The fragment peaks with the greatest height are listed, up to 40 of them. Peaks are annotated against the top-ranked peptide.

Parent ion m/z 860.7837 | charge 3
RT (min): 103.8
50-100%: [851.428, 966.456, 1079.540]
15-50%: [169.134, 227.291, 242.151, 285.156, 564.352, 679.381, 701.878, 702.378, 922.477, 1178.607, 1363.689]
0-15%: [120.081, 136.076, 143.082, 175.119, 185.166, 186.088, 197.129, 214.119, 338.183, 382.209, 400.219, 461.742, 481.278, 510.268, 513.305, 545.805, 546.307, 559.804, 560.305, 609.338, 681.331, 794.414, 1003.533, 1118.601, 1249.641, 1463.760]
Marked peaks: {"136.076": "imm. Y", "143.082": "b2", "169.134": "int. PV-CO", "175.119": "y1", "186.088": "int. NA", "197.129": "int. PV", "214.119": "int. VN", "242.151": "b3", "285.156": "int. VNA", "338.183": "y2", "382.209": "b5-H2O", "400.219": "b5", "461.742": "b9++", "481.278": "int. PVVNA", "510.268": "b10++", "513.305": "b6", "559.804": "b11++", "560.305": "b11++ M+1", "564.352": "y4", "609.338": "b12++", "679.381": "y5", "701.878": "b14++", "702.378": "b14++ M+1", "794.414": "b8", "851.428": "y7", "922.477": "b9", "966.456": "y8", "1079.540": "y9", "1118.601": "b11", "1178.607": "y10", "1249.641": "y11", "1363.689": "y12"}
Best hit: AAVSALQH[Oxidation]QPVVNAVIDGDDIIYR (confidence 0.70)
Precursor neutral mass: 2579.329 Da

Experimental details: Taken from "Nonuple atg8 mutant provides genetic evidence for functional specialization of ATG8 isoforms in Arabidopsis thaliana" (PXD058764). This one is from Arabidopsis thaliana. The sample: strain: Col-0; material: seedlings, 7-day-old; extract: streptavidin pull-down of biotinylated proteins, on-bead trypsin digest. Proteins were cut into peptides with trypsin. Setup: Orbitrap Exploris 480, HCD.